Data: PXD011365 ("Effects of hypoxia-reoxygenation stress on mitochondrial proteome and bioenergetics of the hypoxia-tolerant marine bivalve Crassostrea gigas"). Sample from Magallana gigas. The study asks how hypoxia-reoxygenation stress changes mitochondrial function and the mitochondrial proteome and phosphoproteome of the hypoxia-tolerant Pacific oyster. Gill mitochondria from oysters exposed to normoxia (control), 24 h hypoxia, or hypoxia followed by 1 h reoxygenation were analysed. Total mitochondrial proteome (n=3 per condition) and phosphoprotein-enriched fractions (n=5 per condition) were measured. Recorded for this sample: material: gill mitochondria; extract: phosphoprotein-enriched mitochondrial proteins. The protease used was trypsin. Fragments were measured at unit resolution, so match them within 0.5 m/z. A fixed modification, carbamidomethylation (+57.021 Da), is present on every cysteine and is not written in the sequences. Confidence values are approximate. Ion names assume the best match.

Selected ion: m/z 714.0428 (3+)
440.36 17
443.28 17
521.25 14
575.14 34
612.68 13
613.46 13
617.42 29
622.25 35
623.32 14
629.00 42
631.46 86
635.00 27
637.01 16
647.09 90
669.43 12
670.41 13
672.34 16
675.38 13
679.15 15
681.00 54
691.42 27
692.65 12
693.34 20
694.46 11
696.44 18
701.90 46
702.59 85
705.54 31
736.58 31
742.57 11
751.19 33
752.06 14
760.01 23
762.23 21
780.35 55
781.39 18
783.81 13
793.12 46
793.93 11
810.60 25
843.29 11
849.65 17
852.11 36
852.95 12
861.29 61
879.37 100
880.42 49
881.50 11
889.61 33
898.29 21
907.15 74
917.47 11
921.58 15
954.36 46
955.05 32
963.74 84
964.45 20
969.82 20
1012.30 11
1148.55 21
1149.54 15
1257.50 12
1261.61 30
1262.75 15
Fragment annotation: 521.25 (y5), 622.25 (y6), 693.34 (y7), 780.35 (y8), 879.37 (y9), 440.36 (y9 2+), 679.15 (y13 2+), 736.58 (y14 2+), 793.12 (y15 2+), 849.65 (y16 2+), 907.15 (y17 2+), 963.74 (y18 2+), 443.28 (b4), 669.43 (b6), 1148.55 (b10), 575.14 (b10 2+), 1261.61 (b11), 631.46 (b11 2+), 681.00 (b12 2+), 760.01 (b14 2+), 810.60 (b15 2+), 861.29 (b16 2+), 889.61 (b17 2+), 954.36 (b18 2+), 762.23 (y8-H2O), 623.32 (y6 M+1), 694.46 (y7 M+1), 781.39 (y8 M+1), 880.42 (y9 M+1), 1149.54 (b10 M+1), 1262.75 (b11 M+1)
Candidate: DVLDILDNHLIVSATTGESK
Estimated confidence: firm, 99%
Close rivals: none
PTMs: none
Molecular formula: C92H154N24O34
Bond coverage: 15 of 19
Observed mass: 2139.107 Da
Order not fixed by the main ion series: D1-V2, N8-L10, S19-K20